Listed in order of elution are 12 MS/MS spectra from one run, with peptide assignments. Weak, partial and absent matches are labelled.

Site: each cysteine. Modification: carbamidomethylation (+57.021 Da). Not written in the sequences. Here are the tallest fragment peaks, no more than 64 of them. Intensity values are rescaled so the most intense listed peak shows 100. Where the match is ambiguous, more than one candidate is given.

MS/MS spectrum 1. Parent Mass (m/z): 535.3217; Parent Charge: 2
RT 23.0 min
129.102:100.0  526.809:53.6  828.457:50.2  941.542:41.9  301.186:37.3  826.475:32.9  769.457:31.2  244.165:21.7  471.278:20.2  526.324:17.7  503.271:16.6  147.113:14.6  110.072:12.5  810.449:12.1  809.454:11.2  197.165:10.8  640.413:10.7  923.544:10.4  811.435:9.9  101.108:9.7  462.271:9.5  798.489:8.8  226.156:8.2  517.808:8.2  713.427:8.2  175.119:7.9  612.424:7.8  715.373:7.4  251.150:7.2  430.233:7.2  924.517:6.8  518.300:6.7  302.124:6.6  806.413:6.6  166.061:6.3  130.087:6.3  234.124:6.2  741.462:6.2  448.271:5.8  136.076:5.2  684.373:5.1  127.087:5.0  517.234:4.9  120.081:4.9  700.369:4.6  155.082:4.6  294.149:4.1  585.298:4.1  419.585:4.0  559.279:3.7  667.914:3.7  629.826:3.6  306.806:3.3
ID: KILREEGPK, near certain
Precursor mass error: -0.3 ppm | Intensity explained: 78% | Cleavages seen: 8 of 8 | Protein: Electrogenic aspartate/glutamate antiporter SLC25A13, mitochondrial (Slc25a13, Q9QXX4) | Residues: 569-577
Fragment ions:
101.108: a(1)+
127.087: int(GP-CO)
129.102: y(1)-H2O+
130.087: y(1)-NH3+
147.113: y(1)+
155.082: int(GP)
226.156: y(2)-H2O+
244.165: y(2)+
301.186: y(3)+
430.233: y(4)+
462.271: b(8)++
471.278: y(8)++
526.324: precursor-H2O++
526.809: precursor-NH3++
559.279: y(5)+
612.424: a(5)+
640.413: b(5)+
715.373: y(6)+
741.462: a(6)+
769.457: b(6)+
798.489: a(7)+
809.454: b(7)-NH3+
810.449: y(7)-H2O+
811.435: y(7)-NH3+
826.475: b(7)+
828.457: y(7)+
923.544: b(8)+
924.517: y(8)-NH3+
941.542: y(8)+

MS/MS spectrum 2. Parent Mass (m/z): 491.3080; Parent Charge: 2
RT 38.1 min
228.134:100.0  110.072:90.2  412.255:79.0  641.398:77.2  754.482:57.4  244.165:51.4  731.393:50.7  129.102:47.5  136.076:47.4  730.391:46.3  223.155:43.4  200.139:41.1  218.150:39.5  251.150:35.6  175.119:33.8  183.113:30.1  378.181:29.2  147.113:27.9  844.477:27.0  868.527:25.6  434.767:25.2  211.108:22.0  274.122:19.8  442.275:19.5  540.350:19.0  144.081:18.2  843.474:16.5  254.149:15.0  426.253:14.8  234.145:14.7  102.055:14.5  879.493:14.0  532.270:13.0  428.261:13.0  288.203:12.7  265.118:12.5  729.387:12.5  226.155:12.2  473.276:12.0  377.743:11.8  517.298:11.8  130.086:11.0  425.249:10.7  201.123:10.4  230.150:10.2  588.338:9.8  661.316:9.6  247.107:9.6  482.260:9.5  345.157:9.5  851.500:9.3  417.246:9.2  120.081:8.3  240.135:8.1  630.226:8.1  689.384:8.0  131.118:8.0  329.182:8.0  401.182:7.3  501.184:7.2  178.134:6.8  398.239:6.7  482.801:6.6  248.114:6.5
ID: LNITKPAPK, near certain
Precursor mass error: -0.4 ppm | Intensity explained: 43% | Cleavages seen: 7 of 8 | Protein: Solute carrier family 12 member 1 (Slc12a1, P55014) | Residues: 863-871
Fragment ions:
129.102: y(1)-H2O+
130.086: y(1)-NH3+
147.113: y(1)+
200.139: a(2)+
211.108: b(2)-NH3+
226.155: y(2)-H2O+
228.134: b(2)+
244.165: y(2)+
329.182: int(NIT)
377.743: y(7)++
398.239: int(TKPA)
412.255: y(4)+
426.253: y(8)-NH3++
434.767: y(8)++
540.350: y(5)+
641.398: y(6)+
754.482: y(7)+
851.500: y(8)-NH3+
868.527: y(8)+

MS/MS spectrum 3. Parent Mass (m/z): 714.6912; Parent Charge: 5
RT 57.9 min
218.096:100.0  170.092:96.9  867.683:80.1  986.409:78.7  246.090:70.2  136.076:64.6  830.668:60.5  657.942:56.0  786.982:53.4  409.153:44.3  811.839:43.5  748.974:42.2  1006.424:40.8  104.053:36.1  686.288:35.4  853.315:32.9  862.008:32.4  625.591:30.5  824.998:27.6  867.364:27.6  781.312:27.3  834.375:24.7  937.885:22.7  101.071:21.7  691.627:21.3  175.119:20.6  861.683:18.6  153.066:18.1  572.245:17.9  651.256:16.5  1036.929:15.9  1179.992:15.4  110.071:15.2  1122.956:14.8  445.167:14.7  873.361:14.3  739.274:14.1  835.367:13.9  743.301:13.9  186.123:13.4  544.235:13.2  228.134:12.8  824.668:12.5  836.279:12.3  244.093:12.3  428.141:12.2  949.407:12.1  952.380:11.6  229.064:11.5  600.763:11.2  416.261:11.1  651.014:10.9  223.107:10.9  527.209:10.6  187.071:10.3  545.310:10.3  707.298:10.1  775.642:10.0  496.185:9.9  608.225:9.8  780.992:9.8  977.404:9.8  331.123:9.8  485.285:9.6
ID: NMYSGGENVQMNGDTPHDGGHGGGGHGDCEELQR, near certain
Precursor mass error: +0.6 ppm | Intensity explained: 68% | Cleavages seen: 22 of 33 | Protein: Electrogenic sodium bicarbonate cotransporter 1 (Slc4a4, O88343) | Residues: 405-438
Fragment ions:
101.071: Q immonium
104.053: M immonium
110.071: H immonium
136.076: Y immonium
175.119: y(1)+
187.071: int(GE)
218.096: a(2)+
228.134: int(VQ)
229.064: b(2)-NH3+
244.093: int(EN)
246.090: b(2)+
331.123: int(SGGE)
409.153: b(3)+
416.261: y(3)+
496.185: b(4)+
545.310: y(4)+
572.245: y(9)++
600.763: y(10)++
625.591: y(18)+++
657.942: y(19)+++
686.288: y(13)++
691.627: y(20)+++
739.274: b(7)+
748.974: y(22)+++
786.982: y(23)+++
811.839: y(16)++
830.668: y(24)+++
834.375: y(6)+
836.279: b(8)-NH3+
853.315: b(8)+
873.361: y(25)+++
937.885: y(18)++
949.407: y(7)+
952.380: b(9)+
977.404: y(19)-H2O++
986.409: y(19)++
1006.424: y(8)+
1036.929: y(20)++
1122.956: y(22)++

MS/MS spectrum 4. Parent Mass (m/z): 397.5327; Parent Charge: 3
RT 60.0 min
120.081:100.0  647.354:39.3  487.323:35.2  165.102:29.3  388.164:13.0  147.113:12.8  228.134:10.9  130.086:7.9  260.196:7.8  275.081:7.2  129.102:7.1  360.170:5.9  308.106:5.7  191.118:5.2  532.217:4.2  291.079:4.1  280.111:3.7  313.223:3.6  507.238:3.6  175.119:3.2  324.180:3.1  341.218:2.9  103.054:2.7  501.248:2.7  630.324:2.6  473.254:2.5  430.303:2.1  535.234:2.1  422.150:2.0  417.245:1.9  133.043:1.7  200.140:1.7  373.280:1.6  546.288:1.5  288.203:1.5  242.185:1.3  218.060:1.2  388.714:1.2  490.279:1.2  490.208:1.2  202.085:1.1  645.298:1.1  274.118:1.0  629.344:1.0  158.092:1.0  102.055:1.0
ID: MREDLEELR, very likely
Precursor mass error: +0.1 ppm | Intensity explained: 4% | Cleavages seen: 5 of 8 | Protein: Cingulin-like protein 1 (Cgnl1, Q6AW69) | Residues: 643-651
Fragment ions:
102.055: E immonium
158.092: y(1)-NH3+
175.119: y(1)+
288.203: y(2)+
417.245: y(3)+
532.217: b(4)+
546.288: y(4)+
645.298: b(5)+

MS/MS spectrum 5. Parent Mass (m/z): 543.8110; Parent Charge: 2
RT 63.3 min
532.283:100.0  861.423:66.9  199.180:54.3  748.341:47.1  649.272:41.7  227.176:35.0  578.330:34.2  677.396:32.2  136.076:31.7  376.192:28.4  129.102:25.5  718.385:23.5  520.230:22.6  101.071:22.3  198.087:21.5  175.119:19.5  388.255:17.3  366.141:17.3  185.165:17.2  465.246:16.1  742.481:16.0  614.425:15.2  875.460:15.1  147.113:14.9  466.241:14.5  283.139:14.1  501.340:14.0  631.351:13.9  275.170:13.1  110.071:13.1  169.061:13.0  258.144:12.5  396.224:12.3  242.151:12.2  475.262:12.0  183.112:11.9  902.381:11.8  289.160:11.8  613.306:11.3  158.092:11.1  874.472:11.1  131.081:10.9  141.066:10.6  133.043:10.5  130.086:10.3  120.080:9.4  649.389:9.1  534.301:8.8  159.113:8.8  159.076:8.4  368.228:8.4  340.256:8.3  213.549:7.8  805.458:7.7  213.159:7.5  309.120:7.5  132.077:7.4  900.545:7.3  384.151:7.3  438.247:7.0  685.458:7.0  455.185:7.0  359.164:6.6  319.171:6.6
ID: EGGTGALILQK, very likely
Precursor mass error: -0.6 ppm | Intensity explained: 19% | Cleavages seen: 8 of 10 | Protein: Suppressor of tumorigenicity 14 protein homolog (St14, P56677) | Residues: 755-765
Fragment ions:
101.071: Q immonium
129.102: y(1)-H2O+
130.086: y(1)-NH3+
147.113: y(1)+
159.076: a(2)+
169.061: b(2)-H2O+
258.144: y(2)-NH3+
275.170: y(2)+
384.151: b(5)-H2O+
388.255: y(3)+
455.185: b(6)-H2O+
501.340: y(4)+
614.425: y(5)+
685.458: y(6)+
742.481: y(7)+
900.545: y(9)+
Another precursor seems to contribute: LIIVEGCQR (2+), giving y(1)+ 175.119, b(2)+ 227.176, y(4)+ 520.230, y(5)+ 649.272, y(6)+ 748.341, y(7)+ 861.423

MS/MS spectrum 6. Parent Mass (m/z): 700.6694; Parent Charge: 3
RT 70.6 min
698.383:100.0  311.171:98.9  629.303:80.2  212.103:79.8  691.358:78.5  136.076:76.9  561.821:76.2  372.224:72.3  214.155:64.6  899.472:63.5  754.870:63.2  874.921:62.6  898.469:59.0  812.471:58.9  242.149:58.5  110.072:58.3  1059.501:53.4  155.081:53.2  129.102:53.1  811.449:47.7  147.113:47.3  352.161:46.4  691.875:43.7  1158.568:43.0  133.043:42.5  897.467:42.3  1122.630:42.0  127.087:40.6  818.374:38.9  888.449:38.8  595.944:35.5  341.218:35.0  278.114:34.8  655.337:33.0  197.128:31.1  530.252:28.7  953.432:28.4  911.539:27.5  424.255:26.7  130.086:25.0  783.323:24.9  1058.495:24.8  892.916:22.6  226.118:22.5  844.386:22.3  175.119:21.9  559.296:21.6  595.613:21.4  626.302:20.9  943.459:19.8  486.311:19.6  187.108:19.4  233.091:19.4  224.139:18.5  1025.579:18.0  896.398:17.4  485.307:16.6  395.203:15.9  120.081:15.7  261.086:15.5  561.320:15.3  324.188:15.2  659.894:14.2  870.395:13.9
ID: DVHLEMEEIRKEDEAEK, very likely
Precursor mass error: +1.1 ppm | Intensity explained: 19% | Cleavages seen: 5 of 16 | Protein: Solute carrier family 2, facilitated glucose transporter member 5 (Slc2a5, Q9WV38) | Residues: 241-257
Fragment ions:
110.072: H immonium
129.102: y(1)-H2O+
130.086: y(1)-NH3+
147.113: y(1)+
187.108: a(2)+
352.161: b(3)+
559.296: y(9)++
629.303: y(15)+++
818.374: y(13)++
874.921: y(14)++
943.459: y(15)++
Another precursor seems to contribute: QLVCPAEDLPQK (2+), giving b(2)+ 242.149, b(3)+ 341.218, y(3)+ 372.224, y(4)+ 485.307, y(8)+ 897.467

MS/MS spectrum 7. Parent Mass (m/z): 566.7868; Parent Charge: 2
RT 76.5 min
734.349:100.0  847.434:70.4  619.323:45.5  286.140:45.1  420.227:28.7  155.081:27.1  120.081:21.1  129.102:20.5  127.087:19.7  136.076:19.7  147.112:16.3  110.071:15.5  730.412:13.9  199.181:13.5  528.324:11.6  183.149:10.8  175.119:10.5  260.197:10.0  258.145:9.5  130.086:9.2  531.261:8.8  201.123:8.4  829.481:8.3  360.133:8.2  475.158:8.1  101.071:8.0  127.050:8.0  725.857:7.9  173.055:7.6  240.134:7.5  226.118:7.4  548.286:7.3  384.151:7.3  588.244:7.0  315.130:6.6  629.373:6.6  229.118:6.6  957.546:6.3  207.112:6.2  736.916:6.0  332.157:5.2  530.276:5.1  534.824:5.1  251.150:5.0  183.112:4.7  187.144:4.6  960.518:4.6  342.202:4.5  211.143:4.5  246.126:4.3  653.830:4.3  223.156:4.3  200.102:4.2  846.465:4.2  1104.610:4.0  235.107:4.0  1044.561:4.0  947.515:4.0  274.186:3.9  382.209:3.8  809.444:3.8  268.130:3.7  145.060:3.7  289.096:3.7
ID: GDILDAQCLK, near certain
Precursor mass error: -0.3 ppm | Intensity explained: 59% | Cleavages seen: 8 of 9
Fragment ions:
101.071: Q immonium
129.102: y(1)-H2O+
130.086: y(1)-NH3+
145.060: a(2)+
147.112: y(1)+
173.055: b(2)+
200.102: int(AQ)
201.123: int(DI-CO)
229.118: int(DI)
258.145: a(3)+
260.197: y(2)+
268.130: b(3)-H2O+
286.140: b(3)+
289.096: int(QC)
315.130: int(DAQ)
342.202: int(DIL)
360.133: int(AQC)
420.227: y(3)+
475.158: int(DAQC)
530.276: y(4)-H2O+
531.261: y(4)-NH3+
548.286: y(4)+
619.323: y(5)+
734.349: y(6)+
847.434: y(7)+
960.518: y(8)+
Another precursor seems to contribute: GPAPLGTFQVTTPQRK (3+), giving b(2)+ 155.081, b(3)+ 226.118, y(4)+ 528.324, y(5)+ 629.373, y(8)+ 957.546, y(9)+ 1104.610

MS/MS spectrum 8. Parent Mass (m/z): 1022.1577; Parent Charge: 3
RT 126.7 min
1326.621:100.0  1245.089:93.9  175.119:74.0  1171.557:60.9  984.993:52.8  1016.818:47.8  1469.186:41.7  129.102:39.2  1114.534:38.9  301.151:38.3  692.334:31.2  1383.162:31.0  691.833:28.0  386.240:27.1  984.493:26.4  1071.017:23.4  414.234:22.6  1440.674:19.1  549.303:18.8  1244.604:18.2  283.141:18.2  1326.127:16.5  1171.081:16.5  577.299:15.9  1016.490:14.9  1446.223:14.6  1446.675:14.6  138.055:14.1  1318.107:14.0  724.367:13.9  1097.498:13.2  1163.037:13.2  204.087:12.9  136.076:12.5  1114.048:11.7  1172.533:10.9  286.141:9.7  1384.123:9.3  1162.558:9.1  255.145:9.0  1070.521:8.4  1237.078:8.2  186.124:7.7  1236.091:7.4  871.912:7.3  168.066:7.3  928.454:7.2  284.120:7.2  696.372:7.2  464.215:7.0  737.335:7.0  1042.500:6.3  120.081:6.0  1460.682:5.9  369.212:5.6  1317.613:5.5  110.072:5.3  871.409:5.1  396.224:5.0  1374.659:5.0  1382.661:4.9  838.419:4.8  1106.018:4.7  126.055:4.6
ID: KGDIYFNSGDLLMIDRENFVYFHDR, near certain
Precursor mass error: -1.2 ppm | Intensity explained: 50% | Cleavages seen: 13 of 24 | Protein: Long-chain fatty acid transport protein 2 (Slc27a2, O35488) | Residues: 456-480
Fragment ions:
110.072: H immonium
120.081: F immonium
136.076: Y immonium
175.119: y(1)+
186.124: b(2)+
283.141: b(3)-H2O+
284.120: b(3)-NH3+
286.141: int(GDI)
301.151: b(3)+
386.240: a(4)+
396.224: b(4)-H2O+
414.234: b(4)+
549.303: a(5)+
577.299: b(5)+
691.833: y(10)++
692.334: y(10)++ isotope
696.372: a(6)+
724.367: b(6)+
737.335: y(5)+
838.419: b(7)+
871.409: y(13)++
871.912: y(13)++ isotope
984.493: b(17)++
984.993: b(17)++ isotope
1016.490: precursor-NH3+++
1016.818: precursor-NH3+++ isotope
1070.521: y(17)++
1097.498: b(10)+
1106.018: b(19)-H2O++
1114.048: y(18)++
1162.558: y(19)-NH3++
1236.091: y(20)-NH3++
1244.604: y(20)++
1317.613: y(21)-NH3++
1318.107: y(21)-NH3++ isotope
1326.127: y(21)++
1382.661: y(10)+

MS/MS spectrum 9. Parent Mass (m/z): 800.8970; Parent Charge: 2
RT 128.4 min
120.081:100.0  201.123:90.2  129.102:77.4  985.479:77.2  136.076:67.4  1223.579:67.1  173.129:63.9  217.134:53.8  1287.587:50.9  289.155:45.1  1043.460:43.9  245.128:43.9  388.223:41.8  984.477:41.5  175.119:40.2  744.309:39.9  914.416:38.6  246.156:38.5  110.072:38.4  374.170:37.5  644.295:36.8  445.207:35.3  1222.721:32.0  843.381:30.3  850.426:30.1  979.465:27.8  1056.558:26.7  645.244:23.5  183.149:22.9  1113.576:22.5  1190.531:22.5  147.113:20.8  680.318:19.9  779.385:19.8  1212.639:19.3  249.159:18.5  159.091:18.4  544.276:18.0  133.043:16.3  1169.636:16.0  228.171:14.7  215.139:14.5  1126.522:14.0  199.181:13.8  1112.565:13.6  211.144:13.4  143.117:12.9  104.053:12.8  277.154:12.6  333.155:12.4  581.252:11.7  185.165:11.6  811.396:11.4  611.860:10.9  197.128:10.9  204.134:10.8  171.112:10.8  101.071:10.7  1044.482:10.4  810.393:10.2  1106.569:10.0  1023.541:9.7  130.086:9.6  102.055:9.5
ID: SILPFEAVVCM(ox)YR, near certain
Precursor mass error: +0.3 ppm | Intensity explained: 51% | Cleavages seen: 9 of 12 | Protein: Retinol dehydrogenase 10 (Rdh10, Q8VCH7) | Residues: 301-313
Fragment ions:
102.055: E immonium
104.053: M immonium
120.081: F immonium
133.043: C(cam) immonium
136.076: Y immonium
173.129: a(2)+
175.119: y(1)+
201.123: b(2)+
374.170: int(PFE)
445.207: int(PFEA)
544.276: int(PFEAV)
581.252: y(4)-CH4SO+
644.295: y(10)++
645.244: y(4)+
680.318: y(5)-CH4SO+
744.309: y(5)+
779.385: y(6)-CH4SO+
843.381: y(6)+
850.426: y(7)-CH4SO+
914.416: y(7)+
979.465: y(8)-CH4SO+
1043.460: y(8)+
1190.531: y(9)+
1223.579: y(10)-CH4SO+
1287.587: y(10)+

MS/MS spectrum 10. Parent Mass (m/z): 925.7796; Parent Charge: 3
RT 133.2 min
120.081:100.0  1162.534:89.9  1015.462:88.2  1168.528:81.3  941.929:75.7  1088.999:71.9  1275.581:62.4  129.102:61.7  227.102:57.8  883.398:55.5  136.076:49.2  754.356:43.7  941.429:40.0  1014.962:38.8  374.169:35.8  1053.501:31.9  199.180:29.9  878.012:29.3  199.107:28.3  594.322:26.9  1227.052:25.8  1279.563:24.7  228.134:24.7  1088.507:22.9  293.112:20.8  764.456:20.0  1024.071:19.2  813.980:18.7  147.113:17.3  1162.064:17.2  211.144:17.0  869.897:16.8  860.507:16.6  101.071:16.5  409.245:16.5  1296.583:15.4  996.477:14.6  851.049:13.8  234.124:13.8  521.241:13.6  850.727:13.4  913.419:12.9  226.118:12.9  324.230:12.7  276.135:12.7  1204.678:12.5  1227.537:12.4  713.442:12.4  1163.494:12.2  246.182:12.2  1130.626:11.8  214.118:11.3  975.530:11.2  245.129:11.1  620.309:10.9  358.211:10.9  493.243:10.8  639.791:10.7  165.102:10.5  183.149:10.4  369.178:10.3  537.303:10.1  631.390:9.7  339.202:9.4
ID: LIPEFFFGSGSCVRPSACPALFCR, toss-up
Fragment ions:
120.081: F immonium
199.180: a(2)+
324.230: b(3)+
941.429: y(17)++
941.929: y(17)++ isotope
1014.962: y(18)++
1015.462: y(18)++ isotope
1088.507: y(19)++

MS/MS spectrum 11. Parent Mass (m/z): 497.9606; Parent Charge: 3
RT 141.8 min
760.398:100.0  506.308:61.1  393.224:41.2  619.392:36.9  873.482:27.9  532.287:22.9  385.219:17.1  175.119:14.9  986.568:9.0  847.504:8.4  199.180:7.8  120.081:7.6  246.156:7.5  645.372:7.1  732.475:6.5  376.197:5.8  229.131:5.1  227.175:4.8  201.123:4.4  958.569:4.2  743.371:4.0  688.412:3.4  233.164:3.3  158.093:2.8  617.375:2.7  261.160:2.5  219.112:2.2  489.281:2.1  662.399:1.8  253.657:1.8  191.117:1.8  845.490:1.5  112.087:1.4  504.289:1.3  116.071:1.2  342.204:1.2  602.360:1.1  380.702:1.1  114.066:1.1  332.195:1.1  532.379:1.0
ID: RLDFLDILLFAR, near certain
Precursor mass error: -0.6 ppm | Intensity explained: 97% | Cleavages seen: 9 of 11
Fragment ions:
112.087: R-NH3 immonium
120.081: F immonium
158.093: y(1)-NH3+
175.119: y(1)+
191.117: int(FA-CO)
199.180: int(IL-CO)
219.112: int(FA)
227.175: int(IL)
229.131: y(2)-NH3+
233.164: int(FL-CO)
246.156: y(2)+
253.657: y(4)++
261.160: int(FL)
332.195: int(LFA)
342.204: int(LDI)
376.197: y(3)-NH3+
380.702: b(6)++
385.219: b(3)+
393.224: y(3)+
489.281: y(4)-NH3+
504.289: a(4)+
506.308: y(4)+
532.287: b(4)+
602.360: y(5)-NH3+
617.375: a(5)+
619.392: y(5)+
645.372: b(5)+
732.475: y(6)+
743.371: b(6)-NH3+
760.398: b(6)+
845.490: a(7)+
847.504: y(7)+
873.482: b(7)+
958.569: a(8)+
986.568: b(8)+

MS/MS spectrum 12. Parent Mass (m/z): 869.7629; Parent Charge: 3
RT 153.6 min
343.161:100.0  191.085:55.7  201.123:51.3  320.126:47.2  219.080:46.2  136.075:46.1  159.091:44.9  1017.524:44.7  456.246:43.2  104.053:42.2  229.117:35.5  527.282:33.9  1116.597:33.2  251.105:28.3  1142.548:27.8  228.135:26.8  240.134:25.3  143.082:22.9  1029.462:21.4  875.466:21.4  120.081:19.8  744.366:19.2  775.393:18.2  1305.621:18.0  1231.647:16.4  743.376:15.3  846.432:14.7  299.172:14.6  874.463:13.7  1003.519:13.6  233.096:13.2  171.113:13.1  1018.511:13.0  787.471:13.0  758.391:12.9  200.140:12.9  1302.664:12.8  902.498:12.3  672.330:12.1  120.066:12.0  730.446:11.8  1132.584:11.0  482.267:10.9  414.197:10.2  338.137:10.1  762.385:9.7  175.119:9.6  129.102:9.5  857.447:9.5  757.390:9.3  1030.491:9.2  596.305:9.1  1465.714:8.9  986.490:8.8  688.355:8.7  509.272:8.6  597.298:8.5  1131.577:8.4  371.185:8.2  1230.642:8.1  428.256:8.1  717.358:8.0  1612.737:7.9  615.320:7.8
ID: GLAVDHDTGYIYWVDDSLDIIAR, very likely
Precursor mass error: +0.6 ppm | Intensity explained: 27% | Cleavages seen: 10 of 22 | Protein: Low-density lipoprotein receptor-related protein 2 (Lrp2, A2ARV4) | Residues: 2239-2261
Fragment ions:
136.075: Y immonium
159.091: W immonium
171.113: b(2)+
175.119: y(1)+
456.246: b(5)+
509.272: y(9)++
787.471: y(7)+
902.498: y(8)+
1017.524: y(9)+
1029.462: b(10)+
1116.597: y(10)+
1142.548: b(11)+
1302.664: y(11)+
1305.621: b(12)+
1465.714: y(12)+

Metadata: The sample derives from Mus musculus. Sample details: genotype: wild type; material: kidney; extract: integral membrane fraction (carbonate-extracted); time: adult. Protease used: trypsin.